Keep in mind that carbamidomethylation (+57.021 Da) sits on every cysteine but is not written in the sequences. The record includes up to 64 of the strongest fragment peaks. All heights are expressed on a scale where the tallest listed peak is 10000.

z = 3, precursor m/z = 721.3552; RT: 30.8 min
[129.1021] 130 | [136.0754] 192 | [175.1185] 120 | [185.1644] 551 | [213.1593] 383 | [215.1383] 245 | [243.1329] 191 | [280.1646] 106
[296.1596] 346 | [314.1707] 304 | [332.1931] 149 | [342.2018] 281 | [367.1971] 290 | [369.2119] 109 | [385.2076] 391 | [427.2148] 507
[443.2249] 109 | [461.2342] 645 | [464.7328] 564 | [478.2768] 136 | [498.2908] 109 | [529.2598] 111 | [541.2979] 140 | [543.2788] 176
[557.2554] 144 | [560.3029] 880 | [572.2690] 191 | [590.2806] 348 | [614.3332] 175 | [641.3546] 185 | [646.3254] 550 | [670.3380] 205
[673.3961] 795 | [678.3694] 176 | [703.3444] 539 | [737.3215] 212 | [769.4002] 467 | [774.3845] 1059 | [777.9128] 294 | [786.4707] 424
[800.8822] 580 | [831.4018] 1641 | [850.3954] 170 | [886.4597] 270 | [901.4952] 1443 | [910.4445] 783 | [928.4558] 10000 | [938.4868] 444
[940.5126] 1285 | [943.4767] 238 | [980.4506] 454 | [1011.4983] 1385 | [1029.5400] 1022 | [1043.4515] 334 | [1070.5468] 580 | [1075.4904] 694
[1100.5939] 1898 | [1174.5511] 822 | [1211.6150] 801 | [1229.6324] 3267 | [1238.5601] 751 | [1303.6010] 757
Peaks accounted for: 928.4558 y10; 831.4018 y9; 1011.4983 y11-CH4SO; 774.3845 y8; 1174.5511 y12-CH4SO; 910.4445 y10-H2O; 1303.6010 y13-CH4SO; 1238.5601 y12; 1075.4904 y11; 464.7328 y10++; 646.3254 y6; 427.2148 internal PTVE; 385.2076 b4; 590.2806 internal PTVEY; 296.1596 b3-H2O; 314.1707 b3; 367.1971 b4-H2O; 215.1383 a2; 136.0754 imm(Y); 243.1329 b2; 175.1185 y1; 498.2908 b5
Sequences that fit:
1) ELAALPTVEYM[+15.9949]PGGAGQNTAR [almost certain]
Calculated monoisotopic mass: 2161.0474 Da
Intensity explained: 52%
Backbone bonds with an ion: 11 of 20
Observed mass: 2161.044 Da

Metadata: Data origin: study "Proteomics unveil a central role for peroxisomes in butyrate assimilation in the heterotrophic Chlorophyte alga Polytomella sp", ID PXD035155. The analysed material came from Polytomella sp. SAG 198.80. Peptides were produced with trypsin as the protease. The instrument in this experiment was Q Exactive HF.